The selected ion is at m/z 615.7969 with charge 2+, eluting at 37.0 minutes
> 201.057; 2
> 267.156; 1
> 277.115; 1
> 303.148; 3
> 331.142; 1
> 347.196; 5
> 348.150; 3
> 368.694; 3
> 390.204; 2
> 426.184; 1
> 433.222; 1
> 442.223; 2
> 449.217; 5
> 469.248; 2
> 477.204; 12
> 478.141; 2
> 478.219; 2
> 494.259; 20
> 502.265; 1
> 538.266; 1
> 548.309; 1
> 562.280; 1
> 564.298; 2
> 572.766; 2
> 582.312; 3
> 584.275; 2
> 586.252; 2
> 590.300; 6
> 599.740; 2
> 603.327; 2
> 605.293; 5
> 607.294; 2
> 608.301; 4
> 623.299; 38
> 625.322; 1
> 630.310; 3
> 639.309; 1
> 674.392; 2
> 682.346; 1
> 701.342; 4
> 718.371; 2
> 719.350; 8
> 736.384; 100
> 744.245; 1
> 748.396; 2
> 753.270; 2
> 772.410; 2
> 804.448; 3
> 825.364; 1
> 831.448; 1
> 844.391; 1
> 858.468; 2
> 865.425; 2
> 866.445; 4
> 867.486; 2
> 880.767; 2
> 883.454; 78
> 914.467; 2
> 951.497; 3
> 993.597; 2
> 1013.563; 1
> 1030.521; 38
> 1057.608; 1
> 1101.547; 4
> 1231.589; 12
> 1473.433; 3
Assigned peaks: 347.196: y3 +AEK, 494.259: y4 +F, 623.299: y5 +E, 736.384: y6 +L, 368.694: y6(2+), 883.454: y7 +F, 442.223: y7(2+), 1030.521: y8 +F, 1101.547: y9 +A, 348.150: b3 +EAF, 608.301: b5 +FL, 605.293: y5-H2O, 303.148: y5-H2O(2+), 718.371: y6-H2O, 865.425: y7-H2O, 866.445: y7-NH3, 433.222: y7-H2O(2+), 477.204: b4-H2O, 590.300: b5-H2O, 719.350: b6-H2O, 607.294: prec-NH3(2+), 277.115: int. EF
Match: EAFFLEFAEK 0.99
Mods: none
Share of listed intensity explained: 79%
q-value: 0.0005
Protein: NADH:flavin oxidoreductase/NADH oxidase N-terminal domain-containing protein (PDIGIT_LOCUS1247, A0A9W4XPU7)
Protein's organism: Periconia digitata
Observed mass: 1229.579 Da
Order taken from the database: A8-K10

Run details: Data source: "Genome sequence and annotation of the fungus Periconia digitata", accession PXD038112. Sample source (organism): Periconia digitata. Proteomic data were generated to support genome annotation of the fungus Periconia digitata, grown in several liquid media. Mycelium proteins were extracted sequentially with different buffers and analysed by LC-MS/MS. Recorded for this sample: strain: Y3 (CNCM I-4278); material: mycelium. Cleaved with trypsin. Mass spectrometer: timsTOF Pro.